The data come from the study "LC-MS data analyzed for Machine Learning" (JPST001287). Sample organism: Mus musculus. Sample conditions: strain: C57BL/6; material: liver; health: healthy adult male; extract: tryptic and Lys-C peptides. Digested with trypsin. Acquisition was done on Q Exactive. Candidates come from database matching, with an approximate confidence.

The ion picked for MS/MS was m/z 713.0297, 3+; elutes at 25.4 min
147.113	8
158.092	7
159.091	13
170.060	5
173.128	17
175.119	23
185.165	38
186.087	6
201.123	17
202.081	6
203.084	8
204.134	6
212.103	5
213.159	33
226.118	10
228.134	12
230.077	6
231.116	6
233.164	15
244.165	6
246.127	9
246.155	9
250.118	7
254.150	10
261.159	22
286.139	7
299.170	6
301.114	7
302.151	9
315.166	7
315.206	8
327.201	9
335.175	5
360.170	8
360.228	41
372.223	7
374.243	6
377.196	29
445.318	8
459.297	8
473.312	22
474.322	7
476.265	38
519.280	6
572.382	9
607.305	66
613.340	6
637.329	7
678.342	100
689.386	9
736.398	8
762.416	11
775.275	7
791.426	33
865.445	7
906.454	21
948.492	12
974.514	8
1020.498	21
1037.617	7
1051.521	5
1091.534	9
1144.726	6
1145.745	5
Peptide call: VIFLVNSGSEANDLAMVMAR (confidence 99%)
Molecular formula: C92H153N25O29S2
Precursor error: -1.6 ppm
Intensity explained: 68%
Taxon: Mus musculus
Stretches of unproven order: V1-I2, N6-E10
Annotation: y1-NH3 (158.092), y1 (175.119), a2 (185.165), int AN (186.087), int NS (202.081), int AM (203.084), b2 (213.159), int ND (230.077), int MV (231.116), int IF-CO (233.164), y2 (246.155), int IF (261.159), int AND (301.114), int AMV (302.151), int LVN (327.201), y3-NH3 (360.170), b3 (360.228), int IFL (374.243), y3 (377.196), a4 (445.318), b4 (473.312), y4 (476.265), b5 (572.382), y5 (607.305), y6 (678.342), y7 (791.426), y8 (906.454), y9 (1020.498), y10 (1091.534)